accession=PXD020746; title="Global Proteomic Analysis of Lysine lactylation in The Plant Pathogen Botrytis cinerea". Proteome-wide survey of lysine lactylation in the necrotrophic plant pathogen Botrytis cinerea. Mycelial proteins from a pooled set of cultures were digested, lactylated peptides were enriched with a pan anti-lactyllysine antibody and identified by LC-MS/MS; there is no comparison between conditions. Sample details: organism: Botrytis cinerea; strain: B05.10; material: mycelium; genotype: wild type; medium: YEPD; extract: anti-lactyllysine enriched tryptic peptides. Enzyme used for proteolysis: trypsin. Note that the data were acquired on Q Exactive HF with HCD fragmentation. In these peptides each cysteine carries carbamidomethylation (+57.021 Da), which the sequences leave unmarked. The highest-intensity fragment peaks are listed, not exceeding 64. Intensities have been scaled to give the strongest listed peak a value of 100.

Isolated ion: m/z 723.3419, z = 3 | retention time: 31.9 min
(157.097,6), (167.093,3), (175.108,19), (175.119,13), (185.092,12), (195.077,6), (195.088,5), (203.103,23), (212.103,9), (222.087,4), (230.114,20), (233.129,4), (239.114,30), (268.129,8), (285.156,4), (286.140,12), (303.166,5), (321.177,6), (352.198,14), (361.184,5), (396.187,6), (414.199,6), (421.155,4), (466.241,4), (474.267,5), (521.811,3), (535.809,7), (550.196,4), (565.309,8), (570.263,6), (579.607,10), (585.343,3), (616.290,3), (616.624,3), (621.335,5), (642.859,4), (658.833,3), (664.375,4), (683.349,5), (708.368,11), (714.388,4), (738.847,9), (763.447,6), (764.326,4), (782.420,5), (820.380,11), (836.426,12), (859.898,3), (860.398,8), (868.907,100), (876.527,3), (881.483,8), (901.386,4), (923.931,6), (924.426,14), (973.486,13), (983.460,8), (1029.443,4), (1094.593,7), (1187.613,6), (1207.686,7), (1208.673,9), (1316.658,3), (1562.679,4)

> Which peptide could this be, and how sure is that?
TTTQPYCEK(+86.04)HQSFLADR
Estimated probability: 90%

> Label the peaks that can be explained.
175.119 → y1
361.184 → y3
474.267 → y4
621.335 → y5
708.368 → y6
836.426 → y7
973.486 → y8
1187.613 → y9
1316.658 → y10
658.833 → y10^2
738.847 → y11^2
820.380 → y12^2
868.907 → y13^2
983.460 → y15^2
203.103 → b2
859.898 → y13-H2O^2
860.398 → y13-NH3^2
923.931 → y14-H2O^2
924.426 → y14-NH3^2
185.092 → b2-H2O
286.140 → b3-H2O
414.199 → b4-H2O
175.108 → a2
212.103 → internal TQ-H2O
230.114 → internal TQ
352.198 → internal K(+86.04)H
421.155 → internal PYC
550.196 → internal PYCE
764.326 → internal PYCEK(+86.04)
901.386 → internal PYCEK(+86.04)H

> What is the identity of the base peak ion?
The peak at m/z 868.907 is the ion y13^2, which here means the last 13 residues (PYCEKHQSFLADR), charge 2+.

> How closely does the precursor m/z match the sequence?
Error in ppm: +1.6 (calculated m/z 723.3407).

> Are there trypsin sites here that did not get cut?
Missed sites: 0.

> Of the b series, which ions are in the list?
b2.